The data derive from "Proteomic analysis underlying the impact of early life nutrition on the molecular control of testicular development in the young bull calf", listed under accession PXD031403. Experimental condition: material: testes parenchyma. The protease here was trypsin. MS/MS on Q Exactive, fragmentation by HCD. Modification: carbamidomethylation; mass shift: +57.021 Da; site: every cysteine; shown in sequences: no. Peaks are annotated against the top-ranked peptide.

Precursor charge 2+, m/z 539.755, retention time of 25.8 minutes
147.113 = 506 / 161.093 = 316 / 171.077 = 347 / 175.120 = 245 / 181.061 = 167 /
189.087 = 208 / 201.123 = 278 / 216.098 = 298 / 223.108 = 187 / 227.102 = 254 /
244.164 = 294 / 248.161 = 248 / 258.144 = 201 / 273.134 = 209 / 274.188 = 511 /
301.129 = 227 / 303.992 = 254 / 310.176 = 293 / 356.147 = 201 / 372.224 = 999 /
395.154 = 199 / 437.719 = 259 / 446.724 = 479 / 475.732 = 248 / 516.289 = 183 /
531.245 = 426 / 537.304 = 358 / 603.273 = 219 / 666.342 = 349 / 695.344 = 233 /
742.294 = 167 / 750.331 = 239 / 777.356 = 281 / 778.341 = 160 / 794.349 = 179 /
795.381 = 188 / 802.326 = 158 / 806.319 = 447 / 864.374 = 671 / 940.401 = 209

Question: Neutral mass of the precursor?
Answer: Applying (m/z − 1.00728) × 2 yields 1077.495 Da.

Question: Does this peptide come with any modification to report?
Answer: No, nothing to report.

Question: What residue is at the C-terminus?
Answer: It is lysine (K).

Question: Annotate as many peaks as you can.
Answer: 147.11 y1, 446.72 y7++, 531.25 precursor-NH3++, 537.30 y4, 666.34 y5, 310.18 y2, 437.72 y7-H2O++, 356.15 PEE internal, 395.15 b4-H2O, 795.38 y6

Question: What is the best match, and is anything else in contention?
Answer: {"EGPEEVQYK": "confident"}

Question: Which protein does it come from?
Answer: Focadhesin (FOCAD, A0A3Q1MN26), residues 981 to 989.

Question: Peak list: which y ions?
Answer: y1, y2, y4, y5, y6 and y7.